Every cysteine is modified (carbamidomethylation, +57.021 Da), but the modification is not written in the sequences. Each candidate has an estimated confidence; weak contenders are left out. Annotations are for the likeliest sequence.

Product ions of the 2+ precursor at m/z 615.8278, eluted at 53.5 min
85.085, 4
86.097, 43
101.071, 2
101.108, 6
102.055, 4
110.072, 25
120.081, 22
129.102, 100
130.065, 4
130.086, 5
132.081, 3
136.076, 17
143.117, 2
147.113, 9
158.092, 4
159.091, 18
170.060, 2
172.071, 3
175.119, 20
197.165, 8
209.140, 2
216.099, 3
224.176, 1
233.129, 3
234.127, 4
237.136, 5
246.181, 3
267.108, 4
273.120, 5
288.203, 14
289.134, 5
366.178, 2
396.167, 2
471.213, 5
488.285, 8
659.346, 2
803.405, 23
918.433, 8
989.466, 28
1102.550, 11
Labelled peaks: y1 +R 175.119, y2 +L 288.203, y4 +AE 488.285, y6 +WE 803.405, y7 +D 918.433, y8 +A 989.466, y9 +L 1102.550, y1-17 158.092, b2-18 224.176, a1 101.108, L/I immonium 86.097, E immonium 102.055, W immonium 159.091
Shortlist: {"KLADWEAELR": "99%"}
Chemical formula: C55H87N15O17
Calculated monoisotopic mass: 1229.6404 Da
Error: +0.5 ppm
Intensity explained: 43%
Backbone bonds with an ion: 7 of 9
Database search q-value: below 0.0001
Precursor neutral mass: 1229.641 Da

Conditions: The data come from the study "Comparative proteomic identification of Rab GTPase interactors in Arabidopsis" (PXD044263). Organism(s): Arabidopsis thaliana. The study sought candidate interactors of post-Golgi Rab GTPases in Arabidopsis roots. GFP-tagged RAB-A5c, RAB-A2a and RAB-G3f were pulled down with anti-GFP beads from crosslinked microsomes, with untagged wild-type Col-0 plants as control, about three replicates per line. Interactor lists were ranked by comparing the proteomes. Conditions of this sample: strain: Col-0; material: roots; treatment: naphthyl acetic acid; dose: 5 µM; time: 3 days after treatment (17 days growth); medium: 0.3x Murashige and Skoog, 1% sucrose, liquid; extract: anti-GFP co-immunoprecipitation of crosslinked microsomes. Peptides were produced with trypsin as the protease. The instrument used was Q Exactive.